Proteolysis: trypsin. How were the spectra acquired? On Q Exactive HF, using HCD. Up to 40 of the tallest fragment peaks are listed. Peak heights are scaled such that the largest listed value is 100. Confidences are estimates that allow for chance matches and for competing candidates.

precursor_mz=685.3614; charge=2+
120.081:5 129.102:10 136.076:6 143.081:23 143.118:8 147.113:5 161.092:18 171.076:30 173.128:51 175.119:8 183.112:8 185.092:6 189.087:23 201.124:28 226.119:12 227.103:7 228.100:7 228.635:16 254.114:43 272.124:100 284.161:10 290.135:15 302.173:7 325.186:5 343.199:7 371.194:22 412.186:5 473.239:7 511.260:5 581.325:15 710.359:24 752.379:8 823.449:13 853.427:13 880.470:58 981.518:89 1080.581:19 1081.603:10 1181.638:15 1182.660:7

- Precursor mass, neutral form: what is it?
  Neutral mass = 2 × (m/z − 1.00728) = 1368.708 Da.

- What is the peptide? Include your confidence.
    STTVTGIEMFRK	0.99

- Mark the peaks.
  272.124 b3-H2O, 981.518 y8, 880.470 y7, 173.128 internal-TV-CO, 171.076 b2-H2O, 201.124 internal-TV, 710.359 y5, 189.087 b2, 371.194 b4-H2O, 1080.581 y9, 161.092 a2, 1181.638 y10, 290.135 b3, 581.325 y4, 823.449 y6, 129.102 y1-H2O, 284.161 internal-TTV-H2O, 183.112 internal-TV-H2O, 302.173 internal-TTV, 147.113 y1, 120.081 imm(F)